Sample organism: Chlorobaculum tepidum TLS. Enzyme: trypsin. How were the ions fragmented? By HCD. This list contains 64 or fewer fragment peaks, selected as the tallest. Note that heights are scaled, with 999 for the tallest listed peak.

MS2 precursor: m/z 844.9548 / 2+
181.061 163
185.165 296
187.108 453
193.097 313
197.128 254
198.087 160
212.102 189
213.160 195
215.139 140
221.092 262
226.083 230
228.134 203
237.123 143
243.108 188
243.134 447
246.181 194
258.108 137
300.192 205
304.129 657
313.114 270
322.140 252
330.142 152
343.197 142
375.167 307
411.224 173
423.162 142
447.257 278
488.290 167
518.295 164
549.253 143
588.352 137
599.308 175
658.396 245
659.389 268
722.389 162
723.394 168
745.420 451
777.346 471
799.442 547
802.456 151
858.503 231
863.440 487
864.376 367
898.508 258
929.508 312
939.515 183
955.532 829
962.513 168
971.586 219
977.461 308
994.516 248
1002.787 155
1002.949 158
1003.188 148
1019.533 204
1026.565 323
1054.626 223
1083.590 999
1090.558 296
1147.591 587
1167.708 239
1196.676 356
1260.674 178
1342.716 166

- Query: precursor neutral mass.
  The calculation (m/z − 1.00728) × 2 returns 1687.895 Da.

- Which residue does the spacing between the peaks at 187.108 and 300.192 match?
  The interval measures 113.084 and matches leucine or isoleucine (L/I), residue mass 113.084.

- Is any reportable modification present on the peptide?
  Yep: oxidation on M11.

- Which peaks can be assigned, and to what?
  y6 at 588.352, y7 at 659.389, y9 at 863.440, y10 at 962.513, y11 at 1019.533, y12 at 1090.558, y13 at 1147.591, y14 at 1260.674, b2 at 187.108, b3 at 300.192, y9-CH4SO at 799.442, y10-CH4SO at 898.508, y11-CH4SO at 955.532, y12-CH4SO at 1026.565, y13-CH4SO at 1083.590, y14-CH4SO at 1196.676, b4-H2O at 411.224

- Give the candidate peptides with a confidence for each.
  SVLELGAGVGM(+15.99)ASIAAAR
Chance of being right: 0.99
Probably co-isolated: VLEGAELLSPMSDAEK/2 at m/z 844.92, with b2 at 213.160, y5 at 549.253, b6 at 599.308, y7 at 777.346, y8 at 864.376, y9 at 977.461